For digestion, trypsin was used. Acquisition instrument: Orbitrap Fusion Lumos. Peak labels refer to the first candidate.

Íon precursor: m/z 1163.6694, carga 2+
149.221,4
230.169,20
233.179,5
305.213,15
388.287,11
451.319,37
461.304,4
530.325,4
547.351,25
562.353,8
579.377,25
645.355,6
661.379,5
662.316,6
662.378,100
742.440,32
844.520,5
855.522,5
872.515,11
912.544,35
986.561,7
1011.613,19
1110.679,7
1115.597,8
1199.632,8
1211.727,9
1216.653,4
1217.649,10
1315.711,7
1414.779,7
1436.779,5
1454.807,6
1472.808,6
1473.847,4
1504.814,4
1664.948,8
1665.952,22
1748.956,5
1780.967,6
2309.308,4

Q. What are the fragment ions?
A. y1+ +K(+304.21) (451.32) | y2+ +Q (579.38) | y3+ +Y (742.44) | y4+ +L (855.52) | y5+ +G (912.54) | y6+ +V (1011.61) | y7+ +V (1110.68) | y8+ +T (1211.73) | y10+ +NE (1454.81) | y12+ +PL (1664.95) | b2+ +NK(+304.21) (547.35) | b3+ +D (662.38) | b5+ +PL (872.52) | b6+ +N (986.56) | b7+ +E (1115.60) | b8+ +T (1216.65) | b9+ +V (1315.71) | b10+ +V (1414.78) | y2-NH3+ (562.35) | b2-NH3+ (530.33) | b3-NH3+ (645.36) | a5+ (844.52) | tag ion (305.21)

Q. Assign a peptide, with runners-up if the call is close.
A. NK(+304.21)DPLNETVVGLYQK(+304.21) (near certain)

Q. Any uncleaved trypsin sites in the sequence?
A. After K2; 1 in total.

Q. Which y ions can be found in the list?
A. y1, y2, y3, y4, y5, y6, y7, y8, y10 and y12.

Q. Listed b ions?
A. b2, b3, b5, b6, b7, b8, b9 and b10.

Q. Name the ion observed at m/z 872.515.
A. Ion b5+ is the peak at m/z 872.515: the first 5 residues (NKDPL), charge 1+.